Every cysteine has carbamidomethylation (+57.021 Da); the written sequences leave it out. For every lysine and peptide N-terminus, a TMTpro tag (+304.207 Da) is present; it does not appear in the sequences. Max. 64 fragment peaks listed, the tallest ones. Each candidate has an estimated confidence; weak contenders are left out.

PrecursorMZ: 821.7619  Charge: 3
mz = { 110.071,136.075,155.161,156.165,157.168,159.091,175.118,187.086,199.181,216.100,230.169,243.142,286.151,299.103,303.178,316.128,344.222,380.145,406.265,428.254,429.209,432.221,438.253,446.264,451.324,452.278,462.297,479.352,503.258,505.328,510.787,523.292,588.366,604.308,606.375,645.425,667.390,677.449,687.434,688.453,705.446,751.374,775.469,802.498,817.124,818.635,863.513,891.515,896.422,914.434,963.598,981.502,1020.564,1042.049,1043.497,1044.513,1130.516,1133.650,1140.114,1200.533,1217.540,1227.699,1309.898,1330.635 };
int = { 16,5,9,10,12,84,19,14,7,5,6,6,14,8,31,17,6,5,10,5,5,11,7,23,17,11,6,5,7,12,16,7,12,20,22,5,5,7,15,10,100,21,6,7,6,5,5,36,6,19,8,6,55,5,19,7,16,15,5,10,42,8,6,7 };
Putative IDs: {"TVTVWELISSEYFTAEQR": "99%"}
Mods: only the fixed ones | Chemical formula: C106[13C]7H172N24[15N]2O35 | Explained intensity: 68% | Backbone bonds with an ion: 17 of 17 | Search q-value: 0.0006 | Observed mass: 2462.264 Da
Fragment annotation:
ion	m/z
imm. Y	136.075
imm. W	159.091
y_1	175.118
y_2-NH3	286.151
y_2	303.178
internal WE	316.128
internal SEY	380.145
b_1	406.265
y_3	432.221
y_4	503.258
b_2	505.328
b_3-H2O	588.366
y_5	604.308
b_3	606.375
a_4	677.449
b_4-H2O	687.434
b_4	705.446
y_6	751.374
b_5	891.515
y_7-H2O	896.422
y_7	914.434
b_6	1020.564
y_8	1043.497
y_9	1130.516
b_7	1133.650
y_10-NH3	1200.533
y_10	1217.540
y_11	1330.635

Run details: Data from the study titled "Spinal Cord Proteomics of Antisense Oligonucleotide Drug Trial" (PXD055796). Species sampled: Homo sapiens. Sample conditions: run type: fraction series; material: spinal cord tissue; extract: high-pH reversed-phase peptide fraction; fraction: 06. The protein sample was treated with trypsin for digestion. MS/MS on Orbitrap Astral, fragmentation by HCD.